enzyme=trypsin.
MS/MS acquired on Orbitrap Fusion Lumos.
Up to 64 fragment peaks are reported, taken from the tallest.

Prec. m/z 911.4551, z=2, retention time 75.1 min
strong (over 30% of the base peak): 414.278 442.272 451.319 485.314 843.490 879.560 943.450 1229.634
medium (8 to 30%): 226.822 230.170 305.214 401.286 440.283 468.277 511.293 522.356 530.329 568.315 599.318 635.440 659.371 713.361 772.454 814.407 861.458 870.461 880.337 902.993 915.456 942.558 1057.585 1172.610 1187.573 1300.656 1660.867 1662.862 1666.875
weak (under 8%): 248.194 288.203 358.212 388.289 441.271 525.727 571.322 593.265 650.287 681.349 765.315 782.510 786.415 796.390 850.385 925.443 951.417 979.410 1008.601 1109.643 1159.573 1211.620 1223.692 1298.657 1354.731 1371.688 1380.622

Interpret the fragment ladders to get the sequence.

Neutral precursor mass: 1820.896 Da, from m/z 911.4551 at charge 2+.

We read the y series from the C-terminus, starting from water plus a proton (19.018):
y2 288.203: +269.185 = tentatively L/I + R, order unknown
y3 401.286: +113.083 = L/I
y4 530.329: +129.043 = E
y5 659.371: +129.042 = E
y6 772.454: +113.083 = L/I
y7 843.490: +71.036 = A
y8 942.558: +99.068 = V
y9 1057.585: +115.027 = D
y10 1172.610: +115.025 = D
y11 1229.634: +57.024 = G
y12 1380.622: +150.988 = C(+47.98)
Remaining mass between the last y ion and MH+: 441.28 = H with the terminal +304.21

We read the b series from the N-terminus, starting from a proton (1.007):
b1 442.272: +441.265 = H with the terminal +304.21
b2 593.265: +150.993 = C(+47.98)
b3 650.287: +57.022 = G
b4 765.315: +115.028 = D
b5 880.337: +115.022 = D
b6 979.410: +99.073 = V

Result: (+304.21)-HC(+47.98)GDDVALEEL[269.185 Da], incomplete where a mass is shown. L is written for L/I.

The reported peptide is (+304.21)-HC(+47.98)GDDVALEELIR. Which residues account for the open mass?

IR accounts for the 269.185 gap (calc. 269.185).
Its calculated mass is 1820.890 Da, and the precursor gives 1820.896.

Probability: 90%
Assignments:
- 288.20: y2
- 305.21: cleaved tag
- 401.29: y3
- 414.28: a1
- 442.27: b1
- 525.73: b7(2+)
- 530.33: y4
- 593.27: b2
- 650.29: b3
- 659.37: y5
- 765.32: b4
- 772.45: y6
- 843.49: y7
- 880.34: b5
- 942.56: y8
- 951.42: a6
- 979.41: b6
- 1057.59: y9
- 1172.61: y10
- 1211.62: y11-H2O
- 1229.63: y11
- 1380.62: y12